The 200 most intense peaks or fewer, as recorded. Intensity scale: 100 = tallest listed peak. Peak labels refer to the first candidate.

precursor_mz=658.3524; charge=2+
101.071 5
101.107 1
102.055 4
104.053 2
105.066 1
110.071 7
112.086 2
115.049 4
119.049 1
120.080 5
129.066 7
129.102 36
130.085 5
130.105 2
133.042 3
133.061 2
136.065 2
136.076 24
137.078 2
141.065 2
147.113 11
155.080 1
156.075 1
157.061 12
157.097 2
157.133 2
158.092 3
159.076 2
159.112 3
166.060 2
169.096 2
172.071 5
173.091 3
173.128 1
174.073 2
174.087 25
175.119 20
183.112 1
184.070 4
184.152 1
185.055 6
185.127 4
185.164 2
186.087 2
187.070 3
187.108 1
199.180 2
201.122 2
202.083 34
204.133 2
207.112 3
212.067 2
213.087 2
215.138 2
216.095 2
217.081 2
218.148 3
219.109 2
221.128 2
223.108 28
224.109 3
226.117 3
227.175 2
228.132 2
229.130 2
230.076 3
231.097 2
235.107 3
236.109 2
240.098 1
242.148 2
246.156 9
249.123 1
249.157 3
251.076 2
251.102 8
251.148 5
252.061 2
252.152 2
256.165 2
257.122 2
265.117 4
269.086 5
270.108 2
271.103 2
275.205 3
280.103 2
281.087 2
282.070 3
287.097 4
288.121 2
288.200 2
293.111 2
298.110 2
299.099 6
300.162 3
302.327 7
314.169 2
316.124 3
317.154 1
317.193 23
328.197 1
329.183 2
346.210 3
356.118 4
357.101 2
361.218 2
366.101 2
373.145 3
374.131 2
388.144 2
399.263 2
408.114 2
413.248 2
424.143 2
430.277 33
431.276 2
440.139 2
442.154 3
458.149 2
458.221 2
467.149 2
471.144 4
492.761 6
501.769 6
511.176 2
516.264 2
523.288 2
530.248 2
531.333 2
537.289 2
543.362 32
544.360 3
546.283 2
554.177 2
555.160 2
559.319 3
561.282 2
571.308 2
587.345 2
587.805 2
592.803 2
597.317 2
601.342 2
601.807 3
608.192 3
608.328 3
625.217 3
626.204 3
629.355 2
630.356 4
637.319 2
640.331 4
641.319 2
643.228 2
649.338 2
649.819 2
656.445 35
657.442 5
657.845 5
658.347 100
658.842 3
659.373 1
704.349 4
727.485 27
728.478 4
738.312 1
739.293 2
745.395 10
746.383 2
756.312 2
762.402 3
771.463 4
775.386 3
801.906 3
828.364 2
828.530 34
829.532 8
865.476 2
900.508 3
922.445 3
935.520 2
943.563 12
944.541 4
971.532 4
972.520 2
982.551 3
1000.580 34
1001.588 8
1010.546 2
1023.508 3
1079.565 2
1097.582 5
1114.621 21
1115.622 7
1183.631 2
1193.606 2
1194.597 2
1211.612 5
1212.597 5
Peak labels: R-NH3 immonium 112.086, int TA-H2O 155.080, int AL-CO 157.133, y1-NH3 158.092, int NG 172.071, int TA 173.091, a2 174.087, y1 175.119, b2-H2O 184.070, b2-NH3 185.055, int AL 185.127, int LI-CO 199.180, b2 202.083, int DT 217.081, int LI 227.175, y2-NH3 229.130, y2 246.156, int IAA 256.165, int DTA-H2O 270.108, int NGD 287.097, int DTA 288.121, b3-NH3 299.099, b3 316.124, y3 317.193, b4-NH3 356.118, b4 373.145, int SNGD 374.131, int NGDT 388.144, int TALI 399.263, y4-NH3 413.248, y4 430.277, y4 13C 431.276, b5-NH3 471.144, y5 543.362, y5 13C 544.360, b7-NH3 643.228, y6 656.445, y7 727.485, b8-NH3 756.312, y8 828.530, y8 13C 829.532, y9 943.563, y10 1000.580, y10 13C 1001.588, y11 1114.621, y11 13C 1115.622
Sequence: NSNGDTALIIAAR [high]
PTMs: none | Elemental formula: C54H94N18O20 | Theoretical neutral mass: 1314.6892 Da | Mass error: +0.8 ppm | Bonds covered: 11 of 12 | Residues whose order the peaks leave open: N1-S2

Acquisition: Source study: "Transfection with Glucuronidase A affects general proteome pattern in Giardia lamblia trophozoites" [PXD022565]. The biological material was derived from Giardia duodenalis assemblage B. The study tests how stable transfection with a plasmid expressing a foreign gene (E. coli glucuronidase A, GusA, with a puromycin resistance marker) changes the whole proteome of Giardia lamblia WBC6 trophozoites. Untransfected and GusA-transfected trophozoites were compared by label-free shotgun proteomics with three biological replicates each and three repeat injections. Trophozoite pellets lysed in 8 M urea, reduced, alkylated, acetone precipitated, trypsin digested; 500 ng injected in triplicate on EASY-nLC 1000 C18 60 min gradient, Q Exactive HF, top-15 data-dependent acquisition. Recorded for this sample: strain: WBC6; material: trophozoites; genotype: wild type (untransfected); medium: modified TYI-S-33. enzyme=trypsin. Run on Q Exactive HF, fragmented with HCD.